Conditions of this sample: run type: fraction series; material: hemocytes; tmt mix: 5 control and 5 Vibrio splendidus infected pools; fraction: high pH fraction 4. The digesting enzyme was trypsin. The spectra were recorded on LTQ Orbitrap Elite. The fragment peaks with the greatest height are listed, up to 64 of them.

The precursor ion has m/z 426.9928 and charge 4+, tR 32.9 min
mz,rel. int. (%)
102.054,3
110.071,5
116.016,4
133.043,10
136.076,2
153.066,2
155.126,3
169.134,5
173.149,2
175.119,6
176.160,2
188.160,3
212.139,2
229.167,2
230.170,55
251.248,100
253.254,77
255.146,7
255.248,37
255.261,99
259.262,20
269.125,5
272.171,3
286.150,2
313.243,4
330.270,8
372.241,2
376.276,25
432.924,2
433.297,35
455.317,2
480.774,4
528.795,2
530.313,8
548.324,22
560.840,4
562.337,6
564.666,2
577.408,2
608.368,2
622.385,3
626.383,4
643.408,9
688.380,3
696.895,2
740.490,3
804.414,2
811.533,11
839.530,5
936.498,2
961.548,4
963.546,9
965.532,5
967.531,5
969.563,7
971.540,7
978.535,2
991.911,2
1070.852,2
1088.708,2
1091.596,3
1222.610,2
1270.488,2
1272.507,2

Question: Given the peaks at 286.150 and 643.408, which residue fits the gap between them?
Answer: The peaks are 357.258 apart, matching lysine (K) with a TMT 6/10/11-plex tag with residue mass 357.258.

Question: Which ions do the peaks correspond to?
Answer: 376.276 y1 +K(+229.16), 433.297 y2 +G, 548.324 y3 +D, 286.150 b2 +ER, 643.408 b3 +K(+229.16), 839.530 b5 +PV, 528.795 b7^2+ +C(+57.02)G, 530.313 y3-H2O, 688.380 y5-H2O, 269.125 b2-NH3, 626.383 b3-NH3, 102.054 a1, 811.533 a5, 133.043 imm C(cam), 230.170 cleaved tag

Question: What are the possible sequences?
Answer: ERK(+229.16)PVC(+57.02)GTDGK(+229.16) (0.99)